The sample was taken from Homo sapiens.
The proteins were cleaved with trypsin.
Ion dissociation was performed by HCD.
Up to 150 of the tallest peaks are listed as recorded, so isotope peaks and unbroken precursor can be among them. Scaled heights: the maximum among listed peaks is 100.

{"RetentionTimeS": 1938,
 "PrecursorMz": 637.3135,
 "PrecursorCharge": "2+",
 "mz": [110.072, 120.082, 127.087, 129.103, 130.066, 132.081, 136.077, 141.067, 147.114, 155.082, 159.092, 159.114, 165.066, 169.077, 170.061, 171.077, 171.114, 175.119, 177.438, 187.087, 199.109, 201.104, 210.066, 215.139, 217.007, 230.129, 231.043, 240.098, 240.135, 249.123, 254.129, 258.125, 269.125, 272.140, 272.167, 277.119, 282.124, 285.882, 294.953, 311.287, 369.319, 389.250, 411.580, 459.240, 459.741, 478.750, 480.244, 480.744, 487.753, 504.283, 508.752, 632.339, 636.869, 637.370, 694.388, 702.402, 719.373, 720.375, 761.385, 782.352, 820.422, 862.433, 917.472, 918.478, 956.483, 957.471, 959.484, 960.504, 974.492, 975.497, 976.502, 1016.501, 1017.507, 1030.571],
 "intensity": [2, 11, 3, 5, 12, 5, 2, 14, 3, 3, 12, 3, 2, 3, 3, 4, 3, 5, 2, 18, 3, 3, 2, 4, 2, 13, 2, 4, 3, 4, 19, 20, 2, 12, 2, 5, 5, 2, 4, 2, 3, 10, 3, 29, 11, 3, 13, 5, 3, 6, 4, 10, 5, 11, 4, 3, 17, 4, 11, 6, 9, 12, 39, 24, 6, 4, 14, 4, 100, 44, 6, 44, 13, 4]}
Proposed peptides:
- (ac)-AWGPTSQDTIR | very high, 99%
Calculated monoisotopic mass: 1272.6099 Da
Precursor mass error: +2.0 ppm
Intensity explained: 53%
Backbone bonds with an ion: 8 of 10
Protein: UBX domain-containing protein 6 (UBXN6, Q9BZV1)
Location: 70-80
Residues whose order the peaks leave open: A1-W2, T9-I10
Annotation: y9 = 974.492, y9 isotope = 975.497, y8 = 917.472, y8^2+ = 459.240, y8 isotope = 918.478, y6 = 719.373, a2 = 272.140, Imm-W = 159.092, y8^2+ isotope = 459.741, y3 = 389.250, y5 = 632.339, y7 = 820.422, y4 = 504.283, y9 2nd isotope = 976.502, y9-H2O = 956.483, y1 = 175.119, b2-H2O = 282.124, internal TI = 215.139, y9-NH3 = 957.471, y6 isotope = 720.375, internal PT-CO = 171.114, internal PT = 199.109, y9-H2O^2+ = 478.750, y9^2+ = 487.753, internal GP = 155.082, internal GP-CO = 127.087